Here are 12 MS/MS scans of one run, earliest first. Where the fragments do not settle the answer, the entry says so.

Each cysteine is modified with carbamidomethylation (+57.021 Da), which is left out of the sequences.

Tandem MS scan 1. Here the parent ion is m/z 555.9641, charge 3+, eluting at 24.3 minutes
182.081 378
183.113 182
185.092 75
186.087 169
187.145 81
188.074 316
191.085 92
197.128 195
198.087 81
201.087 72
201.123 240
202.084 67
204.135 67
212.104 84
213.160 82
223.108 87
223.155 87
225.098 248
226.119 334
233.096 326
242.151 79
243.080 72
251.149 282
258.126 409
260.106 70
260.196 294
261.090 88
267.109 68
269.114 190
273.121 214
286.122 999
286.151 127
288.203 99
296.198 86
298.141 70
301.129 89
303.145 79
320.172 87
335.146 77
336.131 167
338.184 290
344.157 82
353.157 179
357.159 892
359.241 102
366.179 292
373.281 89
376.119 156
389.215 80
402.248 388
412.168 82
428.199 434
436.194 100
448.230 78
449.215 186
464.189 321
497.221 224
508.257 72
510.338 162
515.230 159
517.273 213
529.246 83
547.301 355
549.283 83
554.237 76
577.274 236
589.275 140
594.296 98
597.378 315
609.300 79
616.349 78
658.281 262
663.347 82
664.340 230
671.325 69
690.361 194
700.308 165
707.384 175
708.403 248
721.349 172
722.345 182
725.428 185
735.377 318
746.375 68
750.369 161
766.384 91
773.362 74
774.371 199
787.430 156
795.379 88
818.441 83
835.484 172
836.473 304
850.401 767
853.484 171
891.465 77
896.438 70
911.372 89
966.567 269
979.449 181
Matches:
1) (+26)-MQAASGQLQQSHLLK: highly likely, 90%
Calculated mass: 1664.8668 Da; Matched intensity: 36%; Residues the ladder does not order: M1-Q2, G6-Q7, L14-K15
Peaks accounted for: 286.12: b2, 357.16: b3, 428.20: b4, 258.13: a2, 597.38: y5, 836.47: y7-NH3, 260.20: y2, 338.18: int. SHL, 966.57: y8, 708.40: y6-NH3, 497.22: b5-H2O, 273.12: int. SGQ, 725.43: y6, 353.16: int. QSH, 835.48: y7-H2O, 853.48: y7, 700.31: b7, 510.34: y4, 515.23: b5, 373.28: y3, 795.38: b8-H2O, 320.17: int. SHL-H2O, 344.16: int. QQS, 187.15: y3²⁺, 335.15: int. QSH-H2O, 554.24: b6-H2O

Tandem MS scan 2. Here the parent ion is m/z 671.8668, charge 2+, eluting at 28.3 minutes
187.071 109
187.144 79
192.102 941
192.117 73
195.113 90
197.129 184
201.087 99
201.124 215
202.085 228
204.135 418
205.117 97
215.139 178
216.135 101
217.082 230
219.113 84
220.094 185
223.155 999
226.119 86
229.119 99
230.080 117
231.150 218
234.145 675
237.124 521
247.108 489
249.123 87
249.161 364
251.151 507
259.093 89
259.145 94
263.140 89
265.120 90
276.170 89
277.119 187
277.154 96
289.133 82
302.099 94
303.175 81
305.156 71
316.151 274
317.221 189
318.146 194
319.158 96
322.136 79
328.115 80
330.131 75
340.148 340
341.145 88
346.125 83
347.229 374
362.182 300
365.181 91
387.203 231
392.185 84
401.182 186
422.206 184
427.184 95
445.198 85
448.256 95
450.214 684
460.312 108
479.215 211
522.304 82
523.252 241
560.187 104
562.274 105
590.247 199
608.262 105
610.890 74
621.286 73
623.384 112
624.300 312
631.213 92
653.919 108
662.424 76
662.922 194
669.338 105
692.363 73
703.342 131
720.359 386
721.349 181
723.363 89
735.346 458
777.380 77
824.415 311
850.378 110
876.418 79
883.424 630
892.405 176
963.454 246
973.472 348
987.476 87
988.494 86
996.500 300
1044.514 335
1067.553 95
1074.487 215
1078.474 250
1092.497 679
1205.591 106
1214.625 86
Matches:
1) KFESEVYILSK: almost certain, 99%
Calculated mass: 1341.7180 Da; Matched intensity: 18%; Residues the ladder does not order: E3-E5, S10-K11
Peaks accounted for: 234.15: y2, 883.42: b7, 720.36: b6, 347.23: y3, 996.50: b8, 387.20: b3-H2O, 703.34: b6-NH3, 623.38: y5, 460.31: y4, 216.14: y2-H2O, 1067.55: y9, 259.15: b2-NH3, 276.17: b2, 1214.63: y10, 692.36: a6, 621.29: b5

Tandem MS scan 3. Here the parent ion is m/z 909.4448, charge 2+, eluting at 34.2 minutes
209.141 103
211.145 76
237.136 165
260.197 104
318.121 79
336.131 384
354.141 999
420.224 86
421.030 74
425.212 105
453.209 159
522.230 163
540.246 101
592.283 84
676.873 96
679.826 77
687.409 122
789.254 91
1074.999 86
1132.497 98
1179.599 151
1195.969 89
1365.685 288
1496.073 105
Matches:
1) SEHVSVSEFEGQEILK: highly likely, 90%
Calculated mass: 1816.8843 Da; Matched intensity: 73%; Residues the ladder does not order: S1-H3, S7-E10, G11-I14, L15-K16
Peaks accounted for: 354.14: b3, 336.13: b3-H2O, 1365.69: y12, 237.14: int. HV, 522.23: b5-H2O, 453.21: b4, 1179.60: y10, 687.41: y6, 425.21: a4, 260.20: y2, 209.14: int. HV-CO, 540.25: b5

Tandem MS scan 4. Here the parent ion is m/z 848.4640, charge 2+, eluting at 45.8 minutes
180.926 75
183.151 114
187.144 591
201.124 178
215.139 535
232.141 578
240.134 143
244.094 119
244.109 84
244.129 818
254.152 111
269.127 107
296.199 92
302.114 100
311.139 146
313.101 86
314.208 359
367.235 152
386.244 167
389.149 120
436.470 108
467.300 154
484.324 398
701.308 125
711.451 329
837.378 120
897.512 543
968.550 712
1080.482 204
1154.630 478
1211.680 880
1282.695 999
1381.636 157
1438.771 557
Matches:
1) KEGVAGWAGENLPLVR: highly likely, 90%
Calculated mass: 1694.9104 Da; Matched intensity: 43%; Residues the ladder does not order: K1-E2, G3-V4, A5-G6, G9-E10, N11-L12, P13-R16
Peaks accounted for: 1282.70: y12, 968.55: y9, 1438.77: y14, 897.51: y8, 1154.63: y10, 484.32: y4, 711.45: y6, 467.30: y4-NH3, 240.13: b2-H2O, 244.09: int. EN, 244.11: int. GW

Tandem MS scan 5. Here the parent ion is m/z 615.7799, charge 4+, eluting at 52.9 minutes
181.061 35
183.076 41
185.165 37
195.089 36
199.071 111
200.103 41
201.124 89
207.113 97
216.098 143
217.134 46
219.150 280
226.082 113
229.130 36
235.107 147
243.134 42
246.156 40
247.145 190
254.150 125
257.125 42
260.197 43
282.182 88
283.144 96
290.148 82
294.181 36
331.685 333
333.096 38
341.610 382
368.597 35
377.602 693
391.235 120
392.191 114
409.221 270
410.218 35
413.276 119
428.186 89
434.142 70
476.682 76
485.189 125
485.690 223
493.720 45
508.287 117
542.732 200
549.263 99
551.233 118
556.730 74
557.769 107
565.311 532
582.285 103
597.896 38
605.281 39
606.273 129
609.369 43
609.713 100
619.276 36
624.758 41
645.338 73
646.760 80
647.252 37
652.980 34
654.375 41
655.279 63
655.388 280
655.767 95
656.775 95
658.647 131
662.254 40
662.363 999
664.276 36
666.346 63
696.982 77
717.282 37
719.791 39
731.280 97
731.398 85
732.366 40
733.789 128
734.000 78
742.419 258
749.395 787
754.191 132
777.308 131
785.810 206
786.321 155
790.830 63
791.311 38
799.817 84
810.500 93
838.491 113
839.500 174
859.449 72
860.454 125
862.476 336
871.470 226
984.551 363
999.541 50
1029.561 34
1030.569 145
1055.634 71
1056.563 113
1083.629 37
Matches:
1) NEQDGGDLVYFQGHISPGVYAR with a calcium ion in place of two protons (+37.947 Da); the site is not settled: highly likely, 90%
Peaks accounted for: 662.36: y6, 749.40: y7, 565.31: y5, 862.48: y8, 331.69: y6²⁺, 409.22: y3, 216.10: a2, 754.19: b7, 658.65: y18³⁺, 254.15: int. PGV, 508.29: y4, 392.19: y3-NH3, 226.08: b2-H2O, 1056.56: y10, 731.40: y7-H2O, 799.82: b14²⁺, 696.98: y19³⁺, 645.34: y6-NH3, 666.35: y12²⁺, 999.54: y9, 246.16: y2, 732.37: y7-NH3, 791.31: b14-NH3²⁺, 229.13: y2-NH3

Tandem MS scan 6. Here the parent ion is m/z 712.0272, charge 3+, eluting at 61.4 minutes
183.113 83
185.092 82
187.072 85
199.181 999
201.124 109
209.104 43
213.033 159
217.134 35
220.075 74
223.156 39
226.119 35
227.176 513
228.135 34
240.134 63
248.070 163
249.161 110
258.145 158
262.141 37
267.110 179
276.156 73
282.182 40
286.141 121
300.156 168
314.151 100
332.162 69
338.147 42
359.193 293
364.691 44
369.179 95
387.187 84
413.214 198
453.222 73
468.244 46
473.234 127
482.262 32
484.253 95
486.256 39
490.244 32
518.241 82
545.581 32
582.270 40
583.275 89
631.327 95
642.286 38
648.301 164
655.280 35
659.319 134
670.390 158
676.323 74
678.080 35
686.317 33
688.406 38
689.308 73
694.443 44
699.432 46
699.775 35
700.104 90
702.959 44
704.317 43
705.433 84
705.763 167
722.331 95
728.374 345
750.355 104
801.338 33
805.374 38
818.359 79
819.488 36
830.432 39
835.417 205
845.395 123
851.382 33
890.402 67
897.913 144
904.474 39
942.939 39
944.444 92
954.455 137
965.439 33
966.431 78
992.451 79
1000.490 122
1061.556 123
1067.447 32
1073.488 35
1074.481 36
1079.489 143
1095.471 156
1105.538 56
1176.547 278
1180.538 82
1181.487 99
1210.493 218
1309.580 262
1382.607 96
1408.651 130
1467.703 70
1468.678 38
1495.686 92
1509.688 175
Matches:
1) ILIGEVTVVDESEPFAHEK plus a sodium ion in place of a proton (+21.982 Da), site not determined: highly likely, 90%
Peaks accounted for: 199.18: a2, 227.18: b2, 728.37: y6, 1309.58: y11, 1210.49: y10, 413.21: y3, 1509.69: y13, 300.16: int. IGE, 258.15: y2-H2O, 1095.47: y9, 897.91: y16²⁺, 954.46: y17²⁺, 1408.65: y12, 286.14: int. GEV, 631.33: y5, 484.25: y4, 944.44: y8, 387.19: int. GEVT, 276.16: y2, 453.22: int. PFAH, 364.69: y6²⁺, 338.15: int. AHE, 582.27: int. PFAHE, 655.28: y11²⁺

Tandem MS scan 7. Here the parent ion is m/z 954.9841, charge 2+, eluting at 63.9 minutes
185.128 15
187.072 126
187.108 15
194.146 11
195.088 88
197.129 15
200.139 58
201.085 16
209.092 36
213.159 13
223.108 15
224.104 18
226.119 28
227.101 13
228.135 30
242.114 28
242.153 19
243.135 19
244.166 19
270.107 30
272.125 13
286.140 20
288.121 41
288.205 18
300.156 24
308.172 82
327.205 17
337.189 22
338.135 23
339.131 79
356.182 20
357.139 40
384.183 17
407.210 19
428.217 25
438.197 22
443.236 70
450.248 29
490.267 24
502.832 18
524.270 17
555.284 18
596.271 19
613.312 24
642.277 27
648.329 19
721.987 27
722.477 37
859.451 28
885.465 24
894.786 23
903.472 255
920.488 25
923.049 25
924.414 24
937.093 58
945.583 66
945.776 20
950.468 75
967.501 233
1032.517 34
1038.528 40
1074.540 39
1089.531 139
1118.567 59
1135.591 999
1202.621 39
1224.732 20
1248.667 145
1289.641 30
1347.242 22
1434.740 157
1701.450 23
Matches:
1) GETSVGELPAPGSLYFQR at M+1: almost certain, 99%
Calculated mass: 1906.9425 Da; Matched intensity: 54%; Residues the ladder does not order: G1-E2, S4-V5, G6-E7, P9-A10, G12-L14, F16-R18
Peaks accounted for: 1135.59: y10, 967.50: y8, 1434.74: y13, 1248.67: y11, 187.07: b2, 950.47: y8-NH3, 1118.57: y10-NH3, 288.12: b3, 357.14: b4-H2O, 1038.53: b11, 270.11: b3-H2O, 450.25: y3, 226.12: int. APG, 242.11: int. PGS, 642.28: b7-H2O, 613.31: y4, 300.16: int. GEL, 286.14: int. VGE, 243.14: int. EL, 224.10: int. PGS-H2O, 187.11: int. SV

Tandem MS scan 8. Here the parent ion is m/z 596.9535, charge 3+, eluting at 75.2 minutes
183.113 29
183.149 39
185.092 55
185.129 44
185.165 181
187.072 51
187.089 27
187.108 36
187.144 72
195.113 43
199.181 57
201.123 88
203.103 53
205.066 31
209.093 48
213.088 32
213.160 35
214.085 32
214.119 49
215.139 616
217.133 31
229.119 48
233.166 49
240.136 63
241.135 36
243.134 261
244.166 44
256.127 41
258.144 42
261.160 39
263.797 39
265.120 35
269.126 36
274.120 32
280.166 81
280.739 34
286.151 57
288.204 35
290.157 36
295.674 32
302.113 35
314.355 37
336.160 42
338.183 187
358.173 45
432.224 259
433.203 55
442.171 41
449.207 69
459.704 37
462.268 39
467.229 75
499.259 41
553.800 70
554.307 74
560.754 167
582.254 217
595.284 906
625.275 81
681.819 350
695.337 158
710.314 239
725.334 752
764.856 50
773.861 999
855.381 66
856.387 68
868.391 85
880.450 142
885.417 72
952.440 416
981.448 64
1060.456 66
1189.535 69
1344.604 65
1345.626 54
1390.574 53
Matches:
1) IEPSLEAAFVDYGAER, carrying a sodium ion in place of a proton (+21.982 Da) at an undetermined site: about even, 40%
2) something unlisted: about even, 60%
Peaks accounted for: 773.86: y14²⁺, 595.28: y5, 725.33: y13²⁺, 215.14: a2, 681.82: y12²⁺, 243.13: b2, 432.22: y4, 710.31: y6, 201.12: int. SL, 625.28: y11²⁺, 286.15: y2-H2O, 185.09: int. PS, 764.86: y14-H2O²⁺, 358.17: y3-NH3, 183.11: int. SL-H2O

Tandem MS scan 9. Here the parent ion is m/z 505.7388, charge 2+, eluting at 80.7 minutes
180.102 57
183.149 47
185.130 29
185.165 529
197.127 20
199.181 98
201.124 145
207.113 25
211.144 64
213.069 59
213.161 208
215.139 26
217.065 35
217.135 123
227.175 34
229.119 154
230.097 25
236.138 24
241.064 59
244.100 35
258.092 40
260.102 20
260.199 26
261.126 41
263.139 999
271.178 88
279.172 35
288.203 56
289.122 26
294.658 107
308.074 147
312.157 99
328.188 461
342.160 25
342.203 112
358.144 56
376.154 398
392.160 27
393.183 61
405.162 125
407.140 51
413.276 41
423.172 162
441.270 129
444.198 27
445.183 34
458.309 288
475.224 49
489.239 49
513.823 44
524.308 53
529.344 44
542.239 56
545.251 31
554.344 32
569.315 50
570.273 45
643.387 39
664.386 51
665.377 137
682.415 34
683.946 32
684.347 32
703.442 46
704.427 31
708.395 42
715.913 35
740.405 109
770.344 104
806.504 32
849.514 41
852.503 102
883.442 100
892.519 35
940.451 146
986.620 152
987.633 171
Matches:
1) VIDLM(ox)CPF: almost certain, 98%
Calculated mass: 1009.4613 Da; Matched intensity: 44%; Residues the ladder does not order: V1-I2, P7-F8
Peaks accounted for: 263.14: y2, 185.17: a2, 328.19: b3, 376.15: int. DLM(ox), 213.16: b2, 423.17: y3, 441.27: b4, 405.16: y3-H2O, 342.20: int. IDL, 524.31: b5-CH4SO, 489.24: int. IDLM(ox), 413.28: a4

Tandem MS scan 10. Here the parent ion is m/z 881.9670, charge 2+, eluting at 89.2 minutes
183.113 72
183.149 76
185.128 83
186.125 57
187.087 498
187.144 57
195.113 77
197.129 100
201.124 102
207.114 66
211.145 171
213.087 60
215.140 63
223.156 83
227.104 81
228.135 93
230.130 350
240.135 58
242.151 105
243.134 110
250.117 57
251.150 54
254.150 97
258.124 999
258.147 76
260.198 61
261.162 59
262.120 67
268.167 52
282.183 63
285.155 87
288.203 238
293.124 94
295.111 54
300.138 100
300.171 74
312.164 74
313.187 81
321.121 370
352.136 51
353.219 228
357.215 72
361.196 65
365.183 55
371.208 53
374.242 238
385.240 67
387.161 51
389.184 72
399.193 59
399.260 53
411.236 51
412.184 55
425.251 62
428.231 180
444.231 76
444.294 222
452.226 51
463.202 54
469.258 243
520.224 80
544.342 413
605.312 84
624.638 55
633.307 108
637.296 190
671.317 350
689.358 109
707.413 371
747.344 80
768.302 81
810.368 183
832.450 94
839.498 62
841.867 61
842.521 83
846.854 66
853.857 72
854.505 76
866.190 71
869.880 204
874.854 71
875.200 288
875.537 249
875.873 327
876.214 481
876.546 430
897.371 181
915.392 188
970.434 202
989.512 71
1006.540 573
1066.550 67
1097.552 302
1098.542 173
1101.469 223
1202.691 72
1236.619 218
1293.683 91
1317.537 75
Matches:
1) AWLGVTEPAMYGINLK: almost certain, 99%
Calculated mass: 1761.9124 Da; Matched intensity: 29%; Residues the ladder does not order: A1-W2, T6-E7, P8-M10, G12-I13, L15-K16
Peaks accounted for: 258.12: b2, 1006.54: y9, 544.34: y5, 707.41: y6, 230.13: a2, 374.24: y3, 1236.62: y11, 428.23: b4, 633.31: int. PAMYGI, 300.14: int. PAM, 285.16: int. GIN, 520.22: int. PAMYG, 258.15: int. GVT, 357.22: y3-NH3, 989.51: y9-NH3, 260.20: y2, 240.14: int. GVT-H2O, 463.20: int. PAMY, 371.21: b3

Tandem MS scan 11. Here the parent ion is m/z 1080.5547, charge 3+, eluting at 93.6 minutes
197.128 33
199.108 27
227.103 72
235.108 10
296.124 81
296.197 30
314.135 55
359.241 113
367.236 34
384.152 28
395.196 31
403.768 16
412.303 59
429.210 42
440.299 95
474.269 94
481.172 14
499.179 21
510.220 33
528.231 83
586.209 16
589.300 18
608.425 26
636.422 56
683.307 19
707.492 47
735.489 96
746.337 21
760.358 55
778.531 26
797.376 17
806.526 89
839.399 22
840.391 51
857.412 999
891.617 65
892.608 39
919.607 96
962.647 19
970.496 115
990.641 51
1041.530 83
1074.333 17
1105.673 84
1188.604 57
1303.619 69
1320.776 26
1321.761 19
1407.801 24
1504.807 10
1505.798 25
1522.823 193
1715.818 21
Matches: not identified

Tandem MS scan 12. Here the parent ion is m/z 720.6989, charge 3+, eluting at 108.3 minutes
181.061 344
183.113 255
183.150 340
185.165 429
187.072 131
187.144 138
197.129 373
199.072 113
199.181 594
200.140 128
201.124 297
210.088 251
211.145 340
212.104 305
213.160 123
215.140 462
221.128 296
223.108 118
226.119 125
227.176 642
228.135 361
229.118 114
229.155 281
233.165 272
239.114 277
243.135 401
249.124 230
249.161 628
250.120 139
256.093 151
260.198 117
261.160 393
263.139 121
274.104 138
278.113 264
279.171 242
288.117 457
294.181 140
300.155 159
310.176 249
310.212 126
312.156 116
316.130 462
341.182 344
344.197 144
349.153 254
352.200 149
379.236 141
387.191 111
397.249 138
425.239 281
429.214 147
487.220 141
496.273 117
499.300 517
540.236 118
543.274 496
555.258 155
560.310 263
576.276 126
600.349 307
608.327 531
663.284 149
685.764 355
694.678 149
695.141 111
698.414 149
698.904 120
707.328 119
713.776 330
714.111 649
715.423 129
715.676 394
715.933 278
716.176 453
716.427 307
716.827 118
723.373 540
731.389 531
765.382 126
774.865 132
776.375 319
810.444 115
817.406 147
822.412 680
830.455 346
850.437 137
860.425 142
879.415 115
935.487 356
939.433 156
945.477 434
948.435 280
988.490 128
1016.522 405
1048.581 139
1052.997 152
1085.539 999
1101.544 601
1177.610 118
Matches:
1) ESGIWELFIPGAHN(deam)GQLYK: highly likely, 85%
2) ESGIWELFIPGAHNGQ(deam)LYK: less likely, 5%
Calculated mass: 2159.0688 Da; Matched intensity: 13%; Residues the ladder does not order: E1-G3, W5-I9, G11-A12, N14-L17, Y18-K19
Peaks accounted for under the best match: 1085.54: y10, 723.37: y6, 543.27: y10²⁺, 935.49: y16-NH3²⁺, 310.18: y2, 555.26: b5-H2O, 256.09: b3-H2O, 860.43: y7, 274.10: b3, 988.49: y9, 199.07: b2-H2O, 387.19: b4

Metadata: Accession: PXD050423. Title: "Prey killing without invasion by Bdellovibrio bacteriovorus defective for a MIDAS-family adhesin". Proteomics of empty E. coli prey bdelloplasts left after predation by a Bdellovibrio bacteriovorus mutant lacking the MIDAS adhesin gene bd0875. The aim was to show that predator proteins secreted during failed invasion remain in the dead prey. A single enriched sample was analysed. Experimental condition: organism: Escherichia coli prey with Bdellovibrio bacteriovorus predator; strain: B. bacteriovorus HD100 Δbd0875 on E. coli S17-1; material: empty bdelloplasts enriched by Percoll gradient; genotype: predator deletion of bd0875 (MIDAS adhesin). Proteolysis: trypsin. Setup: Q Exactive, HCD.